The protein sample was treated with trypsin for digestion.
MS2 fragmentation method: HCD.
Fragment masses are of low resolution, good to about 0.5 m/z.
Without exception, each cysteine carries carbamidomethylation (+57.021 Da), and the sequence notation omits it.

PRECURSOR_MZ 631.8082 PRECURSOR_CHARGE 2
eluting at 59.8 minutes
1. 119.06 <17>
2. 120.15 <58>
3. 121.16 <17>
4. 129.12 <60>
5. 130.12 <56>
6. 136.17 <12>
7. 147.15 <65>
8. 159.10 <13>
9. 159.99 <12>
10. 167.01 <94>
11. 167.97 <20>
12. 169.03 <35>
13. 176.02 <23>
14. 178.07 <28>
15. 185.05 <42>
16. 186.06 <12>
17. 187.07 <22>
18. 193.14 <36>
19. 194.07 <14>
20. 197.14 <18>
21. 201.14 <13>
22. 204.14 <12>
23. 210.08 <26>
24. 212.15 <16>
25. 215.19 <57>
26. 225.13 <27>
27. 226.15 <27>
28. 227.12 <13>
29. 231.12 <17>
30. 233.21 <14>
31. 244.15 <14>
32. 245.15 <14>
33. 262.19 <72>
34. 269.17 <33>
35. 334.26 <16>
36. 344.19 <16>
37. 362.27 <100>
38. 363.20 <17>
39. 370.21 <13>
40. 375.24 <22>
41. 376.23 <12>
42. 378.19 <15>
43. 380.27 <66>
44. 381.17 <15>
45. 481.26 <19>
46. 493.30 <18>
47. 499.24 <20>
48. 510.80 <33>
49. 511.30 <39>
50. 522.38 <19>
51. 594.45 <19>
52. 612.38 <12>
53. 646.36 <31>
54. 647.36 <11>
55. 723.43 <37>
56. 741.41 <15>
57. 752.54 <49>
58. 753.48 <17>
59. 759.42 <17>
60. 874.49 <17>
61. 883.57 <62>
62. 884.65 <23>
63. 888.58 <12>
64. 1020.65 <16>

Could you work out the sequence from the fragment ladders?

The neutral mass calculated from the precursor m/z 631.8082 and charge 2+ is 1261.602 Da.

With water plus a proton (19.018) as the starting point, the y ladder from the C-terminus reads:
y1 147.15: +128.13 = K/Q
y2 262.19: +115.04 = D
y3 375.24: +113.05 = L/I
y4 522.38: +147.14 = F
y6 752.54: +230.16 = a gap, perhaps D + D, or E + T, or M + V
y7 883.57: +131.03 = M
y8 1020.65: +137.08 = H
Difference between MH+ and the last y ion: 241.96 = a gap, perhaps E + L/I, or K/Q + N

b fragments, read from the N-terminus, starting with one proton (1.007):
b? 380.27: +379.26 = a gap that this step does not resolve
b? 511.30: +131.03 = M
b? 612.38: +101.08 = T
b? 741.41: +129.03 = E
b? 888.58: +147.17 = F
Subtract the last b ion from the whole peptide (MH+, less water): 356.02 = a gap that this step does not resolve

Reading, N- to C-terminus: <241.96>HMTEFLD(K/Q) (unresolved stretches are given as masses). I and L are not distinguished.

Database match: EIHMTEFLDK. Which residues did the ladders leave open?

241.96: EI, 242.127 by calculation
The peptide's calculated mass is 1261.601 Da.

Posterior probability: 0.99
Peak assignments: immonium F at 120.15 | y1-H2O at 129.12 | y1 at 147.15 | a2 at 215.19 | b2-H2O at 225.13 | y2-H2O at 244.15 | y2-NH3 at 245.15 | y2 at 262.19 | b3-H2O at 362.27 | b3-H2O M+1 at 363.20 | y3 at 375.24 | b3 at 380.27 | b3 M+1 at 381.17 | b4-H2O at 493.30 | y8 2+ at 510.80 | b4 at 511.30 | y4 at 522.38 | b5 at 612.38 | b6 at 741.41 | y6 at 752.54 | y6 M+1 at 753.48 | y7 at 883.57 | y7 M+1 at 884.65 | b7 at 888.58 | y8 at 1020.65